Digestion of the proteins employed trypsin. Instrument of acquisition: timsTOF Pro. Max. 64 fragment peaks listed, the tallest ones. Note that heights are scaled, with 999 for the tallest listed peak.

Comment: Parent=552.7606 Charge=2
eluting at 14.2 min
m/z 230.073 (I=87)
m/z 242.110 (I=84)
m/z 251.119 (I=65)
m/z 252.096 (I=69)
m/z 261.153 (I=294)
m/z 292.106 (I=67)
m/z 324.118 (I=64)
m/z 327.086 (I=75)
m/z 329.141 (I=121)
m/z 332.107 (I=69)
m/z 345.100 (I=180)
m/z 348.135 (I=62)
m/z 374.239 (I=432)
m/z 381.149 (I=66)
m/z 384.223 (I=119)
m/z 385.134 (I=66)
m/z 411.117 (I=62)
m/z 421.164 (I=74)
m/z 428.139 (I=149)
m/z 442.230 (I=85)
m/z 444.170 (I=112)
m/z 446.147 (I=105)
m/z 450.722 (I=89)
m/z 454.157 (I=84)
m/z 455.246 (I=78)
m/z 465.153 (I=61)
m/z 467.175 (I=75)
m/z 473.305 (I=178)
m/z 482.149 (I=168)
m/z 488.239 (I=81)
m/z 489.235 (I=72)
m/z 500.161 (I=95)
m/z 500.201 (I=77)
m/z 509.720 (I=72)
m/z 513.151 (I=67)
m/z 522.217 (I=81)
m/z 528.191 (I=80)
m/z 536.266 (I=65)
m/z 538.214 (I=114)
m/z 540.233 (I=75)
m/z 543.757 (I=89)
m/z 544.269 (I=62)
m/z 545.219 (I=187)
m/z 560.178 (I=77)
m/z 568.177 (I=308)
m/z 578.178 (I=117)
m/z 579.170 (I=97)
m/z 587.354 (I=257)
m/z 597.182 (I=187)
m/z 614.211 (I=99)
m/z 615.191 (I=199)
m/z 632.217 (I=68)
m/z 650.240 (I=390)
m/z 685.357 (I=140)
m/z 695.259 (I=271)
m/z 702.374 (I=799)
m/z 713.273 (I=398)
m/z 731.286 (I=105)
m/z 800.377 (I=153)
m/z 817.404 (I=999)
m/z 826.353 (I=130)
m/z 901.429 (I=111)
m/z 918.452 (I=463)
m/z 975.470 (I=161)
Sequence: EGTDDNVLNK
ID confidence: 99%
PTMs: none | Formula: C44H73N13O20 | Matched intensity: 57% | Bonds covered: 8 of 9 | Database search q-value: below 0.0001 | Observed mass: 1103.507 Da
Identified fragments:
m/z 230.073 (I=87) "?"
m/z 242.110 (I=84) "?"
m/z 251.119 (I=65) "?"
m/z 252.096 (I=69) "?"
m/z 261.153 (I=294) "y(2)"
m/z 292.106 (I=67) "?"
m/z 324.118 (I=64) "?"
m/z 327.086 (I=75) "?"
m/z 329.141 (I=121) "?"
m/z 332.107 (I=69) "internal-TDD"
m/z 345.100 (I=180) "?"
m/z 348.135 (I=62) "?"
m/z 374.239 (I=432) "y(3)"
m/z 381.149 (I=66) "?"
m/z 384.223 (I=119) "?"
m/z 385.134 (I=66) "b(4)-H2O"
m/z 411.117 (I=62) "?"
m/z 421.164 (I=74) "?"
m/z 428.139 (I=149) "?"
m/z 442.230 (I=85) "internal-DNVL"
m/z 444.170 (I=112) "internal-DDNV"
m/z 446.147 (I=105) "?"
m/z 450.722 (I=89) "y(8)-H2O(2+)"
m/z 454.157 (I=84) "?"
m/z 455.246 (I=78) "?"
m/z 465.153 (I=61) "?"
m/z 467.175 (I=75) "?"
m/z 473.305 (I=178) "y(4)"
m/z 482.149 (I=168) "?"
m/z 488.239 (I=81) "y(9)(2+)"
m/z 489.235 (I=72) "?"
m/z 500.161 (I=95) "b(5)-H2O"
m/z 500.201 (I=77) "?"
m/z 509.720 (I=72) "?"
m/z 513.151 (I=67) "?"
m/z 522.217 (I=81) "?"
m/z 528.191 (I=80) "?"
m/z 536.266 (I=65) "?"
m/z 538.214 (I=114) "?"
m/z 540.233 (I=75) "?"
m/z 543.757 (I=89) "precursor-H2O(2+)"
m/z 544.269 (I=62) "?"
m/z 545.219 (I=187) "?"
m/z 560.178 (I=77) "?"
m/z 568.177 (I=308) "?"
m/z 578.178 (I=117) "?"
m/z 579.170 (I=97) "?"
m/z 587.354 (I=257) "y(5)"
m/z 597.182 (I=187) "?"
m/z 614.211 (I=99) "b(6)-H2O"
m/z 615.191 (I=199) "b(6)-NH3"
m/z 632.217 (I=68) "b(6)"
m/z 650.240 (I=390) "?"
m/z 685.357 (I=140) "y(6)-NH3"
m/z 695.259 (I=271) "?"
m/z 702.374 (I=799) "y(6)"
m/z 713.273 (I=398) "b(7)-H2O"
m/z 731.286 (I=105) "b(7)"
m/z 800.377 (I=153) "y(7)-NH3"
m/z 817.404 (I=999) "y(7)"
m/z 826.353 (I=130) "b(8)-H2O"
m/z 901.429 (I=111) "y(8)-NH3"
m/z 918.452 (I=463) "y(8)"
m/z 975.470 (I=161) "y(9)"